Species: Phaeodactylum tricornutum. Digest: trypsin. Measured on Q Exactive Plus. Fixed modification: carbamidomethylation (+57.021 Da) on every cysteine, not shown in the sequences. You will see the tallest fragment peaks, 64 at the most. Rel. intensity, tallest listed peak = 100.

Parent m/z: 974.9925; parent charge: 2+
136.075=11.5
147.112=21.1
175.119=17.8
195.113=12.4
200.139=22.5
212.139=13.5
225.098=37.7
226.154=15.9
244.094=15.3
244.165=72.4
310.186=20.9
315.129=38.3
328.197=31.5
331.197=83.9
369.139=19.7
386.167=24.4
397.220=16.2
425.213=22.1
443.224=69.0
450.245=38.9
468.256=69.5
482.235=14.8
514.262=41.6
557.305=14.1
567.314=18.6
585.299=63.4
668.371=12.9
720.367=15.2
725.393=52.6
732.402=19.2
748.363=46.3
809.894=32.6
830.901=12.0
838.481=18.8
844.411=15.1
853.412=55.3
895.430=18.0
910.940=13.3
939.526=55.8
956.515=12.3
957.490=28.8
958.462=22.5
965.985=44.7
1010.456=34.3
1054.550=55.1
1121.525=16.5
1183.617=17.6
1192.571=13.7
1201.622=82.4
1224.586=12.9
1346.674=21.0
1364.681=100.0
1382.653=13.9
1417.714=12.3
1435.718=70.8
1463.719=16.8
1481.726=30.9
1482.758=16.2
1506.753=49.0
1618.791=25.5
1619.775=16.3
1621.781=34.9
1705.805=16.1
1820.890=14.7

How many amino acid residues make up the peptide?
Residue count: 18.

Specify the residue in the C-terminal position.
Lysine, K.

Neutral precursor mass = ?
1947.970 Da, where the mass equals 2 times (m/z − 1.00728).

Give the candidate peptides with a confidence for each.
KAQDAAYFDTLGTVHSPK
Chance of being right: 0.99

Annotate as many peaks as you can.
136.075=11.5 immonium Y
147.112=21.1 y1
175.119=17.8 n/a
195.113=12.4 n/a
200.139=22.5 b2
212.139=13.5 n/a
225.098=37.7 int HS
226.154=15.9 y2-H2O
244.094=15.3 int QD
244.165=72.4 y2
310.186=20.9 b3-H2O
315.129=38.3 int AQD
328.197=31.5 b3
331.197=83.9 y3
369.139=19.7 n/a
386.167=24.4 int AQDA
397.220=16.2 n/a
425.213=22.1 b4-H2O
443.224=69.0 b4
450.245=38.9 y4-H2O
468.256=69.5 y4
482.235=14.8 n/a
514.262=41.6 b5
557.305=14.1 a6
567.314=18.6 n/a
585.299=63.4 b6
668.371=12.9 y6
720.367=15.2 a7
725.393=52.6 y7
732.402=19.2 n/a
748.363=46.3 b7
809.894=32.6 b15 2+
830.901=12.0 n/a
838.481=18.8 y8
844.411=15.1 b16-H2O 2+
853.412=55.3 b16 2+
895.430=18.0 b8
910.940=13.3 y17 2+
939.526=55.8 y9
956.515=12.3 n/a
957.490=28.8 n/a
958.462=22.5 n/a
965.985=44.7 precursor-H2O 2+
1010.456=34.3 b9
1054.550=55.1 y10
1121.525=16.5 n/a
1183.617=17.6 y11-H2O
1192.571=13.7 n/a
1201.622=82.4 y11
1224.586=12.9 b11
1346.674=21.0 y12-H2O
1364.681=100.0 y12
1382.653=13.9 b13
1417.714=12.3 y13-H2O
1435.718=70.8 y13
1463.719=16.8 b14-H2O
1481.726=30.9 b14
1482.758=16.2 n/a
1506.753=49.0 y14
1618.791=25.5 b15
1619.775=16.3 n/a
1621.781=34.9 y15
1705.805=16.1 b16
1820.890=14.7 y17

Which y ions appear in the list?
y1, y2, y3, y4, y6, y7, y8, y9, y10, y11, y12, y13, y14, y15 and y17.